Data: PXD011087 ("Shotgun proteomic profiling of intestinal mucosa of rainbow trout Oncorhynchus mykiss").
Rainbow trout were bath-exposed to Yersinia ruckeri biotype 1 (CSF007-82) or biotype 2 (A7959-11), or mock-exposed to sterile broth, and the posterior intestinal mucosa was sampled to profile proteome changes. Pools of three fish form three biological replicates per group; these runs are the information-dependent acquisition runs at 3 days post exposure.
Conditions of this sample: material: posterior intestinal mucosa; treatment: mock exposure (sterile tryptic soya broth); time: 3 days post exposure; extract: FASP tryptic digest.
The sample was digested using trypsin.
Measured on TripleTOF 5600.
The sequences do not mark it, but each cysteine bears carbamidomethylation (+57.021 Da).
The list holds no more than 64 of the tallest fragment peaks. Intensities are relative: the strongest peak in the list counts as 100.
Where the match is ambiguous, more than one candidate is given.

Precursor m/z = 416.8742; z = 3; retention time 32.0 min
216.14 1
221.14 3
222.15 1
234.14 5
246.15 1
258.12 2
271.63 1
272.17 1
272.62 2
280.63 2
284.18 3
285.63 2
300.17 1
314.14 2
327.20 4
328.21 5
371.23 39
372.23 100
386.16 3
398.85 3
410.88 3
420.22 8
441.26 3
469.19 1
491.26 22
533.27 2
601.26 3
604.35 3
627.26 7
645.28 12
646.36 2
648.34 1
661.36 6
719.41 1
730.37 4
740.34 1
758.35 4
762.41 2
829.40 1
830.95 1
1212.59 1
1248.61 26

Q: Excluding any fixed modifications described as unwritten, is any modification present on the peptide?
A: Yes. What should be reported: cyclisation to pyroglutamate on the N-terminus.

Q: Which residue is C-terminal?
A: Lysine, symbol K.

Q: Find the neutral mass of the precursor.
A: Evaluating 3 × (m/z − 1.00728) gives 1247.601 Da.

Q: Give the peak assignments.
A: y2 (234.14); y3 (420.22); y4 (491.26); y5 (604.35); y6 (661.36); y7 (762.41); b3 (386.16); b6 (645.28); b7 (758.35); b8 (829.40); y2-H2O (216.14); b4-H2O (469.19); b5-H2O++ (285.63); b6-H2O (627.26); b6-H2O++ (314.14); b7-H2O (740.34); prec-H2O+++ (410.88); prec (1248.61)

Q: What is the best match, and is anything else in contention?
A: (pyro)-QHHTTGLAWSK
ID confidence: very strong, 99%

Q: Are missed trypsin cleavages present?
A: No site was missed.

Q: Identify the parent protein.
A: Adenylyl cyclase-associated protein (A0A8C7TQB0), residues 204 to 214 (shared; other genes: 6).

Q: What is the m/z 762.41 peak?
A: m/z 762.41 is y7: the last 7 residues (TGLAWSK), charge 1+.

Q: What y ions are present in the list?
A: y2, y3, y4, y5, y6 and y7.